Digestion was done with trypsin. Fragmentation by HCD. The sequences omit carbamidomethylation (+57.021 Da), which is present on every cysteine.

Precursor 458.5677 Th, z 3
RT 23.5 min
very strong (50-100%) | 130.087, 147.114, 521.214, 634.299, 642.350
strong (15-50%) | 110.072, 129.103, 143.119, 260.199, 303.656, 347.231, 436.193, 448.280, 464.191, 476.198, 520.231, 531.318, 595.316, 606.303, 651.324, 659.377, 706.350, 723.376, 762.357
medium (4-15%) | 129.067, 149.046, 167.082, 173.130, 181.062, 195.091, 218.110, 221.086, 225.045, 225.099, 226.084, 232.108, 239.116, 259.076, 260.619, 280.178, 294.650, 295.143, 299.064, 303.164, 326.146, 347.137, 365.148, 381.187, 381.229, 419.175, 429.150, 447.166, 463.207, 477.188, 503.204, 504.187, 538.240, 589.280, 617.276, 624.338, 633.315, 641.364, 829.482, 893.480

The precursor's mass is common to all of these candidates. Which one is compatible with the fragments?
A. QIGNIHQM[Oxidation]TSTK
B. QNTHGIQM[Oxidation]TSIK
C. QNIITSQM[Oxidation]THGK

Select B (QNTHGIQM[Oxidation]TSIK).

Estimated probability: 99%
Ions assigned: {"immonium H": 110.072, "y1-H2O": 129.103, "y1-NH3": 130.087, "y1": 147.114, "int HG": 195.091, "b2-H2O": 225.099, "b2-NH3": 226.084, "b4-H2O(2+)": 232.108, "int TH": 239.116, "y2": 260.199, "b5-H2O(2+)": 260.619, "b3-H2O": 326.146, "y3": 347.231, "b7-H2O(2+)": 381.187, "y4": 448.280, "b4-H2O": 463.207, "b4-NH3": 464.191, "b5-H2O": 520.231, "b5-NH3": 521.214, "y5-CH4SO": 531.318, "b5": 538.240, "y5": 595.316, "b6-H2O": 633.315, "b6-NH3": 634.299, "b6": 651.324, "y6-CH4SO": 659.377, "y6-NH3": 706.350, "y6": 723.376, "b7-NH3": 762.357, "y8-CH4SO": 829.482, "y8": 893.480}